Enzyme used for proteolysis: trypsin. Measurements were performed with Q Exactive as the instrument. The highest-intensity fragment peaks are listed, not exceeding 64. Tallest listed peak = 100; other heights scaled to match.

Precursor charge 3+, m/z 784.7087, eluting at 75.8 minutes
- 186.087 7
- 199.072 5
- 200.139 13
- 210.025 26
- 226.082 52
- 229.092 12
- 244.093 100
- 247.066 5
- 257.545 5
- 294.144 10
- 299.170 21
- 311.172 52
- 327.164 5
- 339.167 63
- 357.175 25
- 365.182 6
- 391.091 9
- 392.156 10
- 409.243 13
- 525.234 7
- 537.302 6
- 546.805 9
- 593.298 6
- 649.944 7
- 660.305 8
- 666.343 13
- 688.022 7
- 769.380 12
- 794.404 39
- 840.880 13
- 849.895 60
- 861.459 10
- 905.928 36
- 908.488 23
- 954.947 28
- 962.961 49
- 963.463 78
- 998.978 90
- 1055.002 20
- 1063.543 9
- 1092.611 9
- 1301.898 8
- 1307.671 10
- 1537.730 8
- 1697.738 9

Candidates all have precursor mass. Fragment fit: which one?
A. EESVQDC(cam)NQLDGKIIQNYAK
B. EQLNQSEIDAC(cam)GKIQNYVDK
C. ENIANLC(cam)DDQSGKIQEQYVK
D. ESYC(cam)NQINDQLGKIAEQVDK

Result: C, ENIANLC(cam)DDQSGKIQEQYVK. Looking at matched b and y ions, we get 0 for A, 0 for B, 14 for C and 0 for D.

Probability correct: 99%
Fragment ions: 186.087 -> int AN, 226.082 -> b_2-H2O, 244.093 -> b_2, 299.170 -> int NIA, 339.167 -> b_3-H2O, 357.175 -> b_3, 391.091 -> int C(cam)DD, 409.243 -> y_3, 525.234 -> b_5-NH3, 537.302 -> y_4, 546.805 -> y_9^2, 666.343 -> y_5, 769.380 -> y_13^2, 794.404 -> y_6, 840.880 -> y_14-NH3^2, 905.928 -> y_15^2, 962.961 -> y_16^2, 963.463 -> y_16^2 M+1, 1055.002 -> y_18^2, 1092.611 -> y_9, 1307.671 -> y_11, 1537.730 -> y_13